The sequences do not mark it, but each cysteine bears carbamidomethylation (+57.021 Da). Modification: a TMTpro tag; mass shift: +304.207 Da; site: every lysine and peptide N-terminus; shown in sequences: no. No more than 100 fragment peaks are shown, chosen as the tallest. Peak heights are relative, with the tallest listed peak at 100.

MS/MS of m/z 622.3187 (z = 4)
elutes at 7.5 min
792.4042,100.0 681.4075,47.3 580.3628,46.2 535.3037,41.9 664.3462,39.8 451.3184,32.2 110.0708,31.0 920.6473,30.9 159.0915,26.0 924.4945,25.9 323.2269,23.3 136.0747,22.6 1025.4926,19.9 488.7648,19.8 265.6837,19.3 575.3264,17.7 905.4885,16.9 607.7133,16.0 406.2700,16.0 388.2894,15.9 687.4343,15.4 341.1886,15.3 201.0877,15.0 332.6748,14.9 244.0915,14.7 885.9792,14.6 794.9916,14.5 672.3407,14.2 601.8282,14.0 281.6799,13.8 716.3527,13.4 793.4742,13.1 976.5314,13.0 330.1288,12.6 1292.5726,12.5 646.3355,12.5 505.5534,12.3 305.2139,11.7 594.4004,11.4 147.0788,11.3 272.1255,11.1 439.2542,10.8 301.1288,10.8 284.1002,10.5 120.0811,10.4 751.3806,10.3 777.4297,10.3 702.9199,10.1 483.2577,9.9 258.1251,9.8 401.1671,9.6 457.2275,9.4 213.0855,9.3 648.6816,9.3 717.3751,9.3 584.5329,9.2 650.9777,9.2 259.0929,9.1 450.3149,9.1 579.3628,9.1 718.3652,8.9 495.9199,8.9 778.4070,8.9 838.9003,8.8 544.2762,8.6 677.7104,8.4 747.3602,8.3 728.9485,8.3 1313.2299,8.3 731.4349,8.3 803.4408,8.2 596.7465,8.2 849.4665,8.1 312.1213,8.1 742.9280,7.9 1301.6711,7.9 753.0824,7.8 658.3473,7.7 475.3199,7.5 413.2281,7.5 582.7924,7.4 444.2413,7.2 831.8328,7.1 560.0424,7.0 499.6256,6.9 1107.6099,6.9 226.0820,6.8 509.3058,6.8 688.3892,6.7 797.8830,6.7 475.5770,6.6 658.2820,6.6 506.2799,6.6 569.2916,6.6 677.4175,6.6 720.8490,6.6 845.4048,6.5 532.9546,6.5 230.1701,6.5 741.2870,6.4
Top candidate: TEEQIAAEEAWNETEK
ID confidence: 99%
Other possibilities: n/a
Molecular formula: C95[13C]14H170N22[15N]4O39
Mass error: -0.5 ppm
Share of listed intensity explained: 35%
Backbone bonds with an ion: 9 of 15
Source protein: Unconventional myosin-XVIIIa (MYO18A, Q92614)
Residues: 336-351
Precursor neutral mass: 2485.246 Da
Annotation: 792.40 (b_4) | 681.41 (y_3) | 580.36 (y_2) | 535.30 (b_2) | 664.35 (b_3) | 451.32 (y_1) | 159.09 (imm(W)) | 924.49 (y_5) | 905.49 (b_5) | 281.68 (y_2-H2O++) | 976.53 (b_6) | 330.13 (internal-AEE) | 646.34 (b_3-H2O) | 305.21 (tag ion) | 272.13 (internal-AAE) | 401.17 (internal-AAEE) | 747.36 (y_10-NH3++) | 312.12 (internal-AEE-H2O) | 582.79 (y_7-NH3++)

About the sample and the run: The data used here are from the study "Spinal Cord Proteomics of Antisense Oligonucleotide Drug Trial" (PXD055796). Sample origin: Homo sapiens. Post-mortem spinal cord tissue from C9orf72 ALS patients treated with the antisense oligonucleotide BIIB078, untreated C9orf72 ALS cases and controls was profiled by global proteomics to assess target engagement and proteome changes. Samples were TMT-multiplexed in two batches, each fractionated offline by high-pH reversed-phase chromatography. The sample: run type: fraction series; material: spinal cord tissue; extract: high-pH reversed-phase peptide fraction; fraction: 28. Digestion was done with trypsin. MS2 spectra: HCD, acquired on Orbitrap Astral.